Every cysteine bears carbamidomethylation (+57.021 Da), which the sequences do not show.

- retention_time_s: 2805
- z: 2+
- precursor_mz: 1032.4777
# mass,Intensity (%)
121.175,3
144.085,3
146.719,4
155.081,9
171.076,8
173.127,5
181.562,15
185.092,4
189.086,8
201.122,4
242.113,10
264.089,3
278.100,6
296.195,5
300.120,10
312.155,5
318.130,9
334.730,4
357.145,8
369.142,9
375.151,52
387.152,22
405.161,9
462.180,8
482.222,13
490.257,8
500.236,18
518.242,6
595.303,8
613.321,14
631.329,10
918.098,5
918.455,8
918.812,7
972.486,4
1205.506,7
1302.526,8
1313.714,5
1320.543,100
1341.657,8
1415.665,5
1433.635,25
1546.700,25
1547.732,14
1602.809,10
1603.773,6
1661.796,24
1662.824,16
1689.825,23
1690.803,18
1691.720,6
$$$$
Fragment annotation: 278.100: y3, 375.151: y4, 462.180: y5, 1320.543: y12, 1433.635: y13, 1546.700: y14, 189.086: b2, 318.130: b3, 405.161: b4, 518.242: b5, 631.329: b6, 1602.809: b14, 1689.825: b15, 357.145: y4-18, 1205.506: y11-18, 1302.526: y12-18, 171.076: b2-18, 300.120: b3-18, 387.152: b4-18, 500.236: b5-18, 613.321: b6-18, 155.081: int PG, 173.127: int SI-28, 185.092: int SP, 201.122: int SI, 242.113: int SPG
Top candidate: STESILIPRQSETCSPGSD
Probability: 99%
PTMs: only the fixed ones | Theoretical neutral mass: 2062.9477 Da | Precursor mass error: -3.3 ppm | Explained intensity: 67% | Bonds covered: 9 of 18 | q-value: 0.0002 | Neutral mass: 2062.941 Da

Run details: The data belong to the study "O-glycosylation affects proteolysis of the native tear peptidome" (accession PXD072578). Species: Homo sapiens. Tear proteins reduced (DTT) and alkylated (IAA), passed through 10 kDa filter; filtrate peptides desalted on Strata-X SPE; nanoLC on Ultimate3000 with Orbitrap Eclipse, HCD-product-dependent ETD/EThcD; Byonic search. The sample: material: tear fluid; extract: endogenous peptides (10 kDa filtrate). Protease treatment was omitted before the peptides were measured. MS instrument: Orbitrap Eclipse | fragmentation: HCD.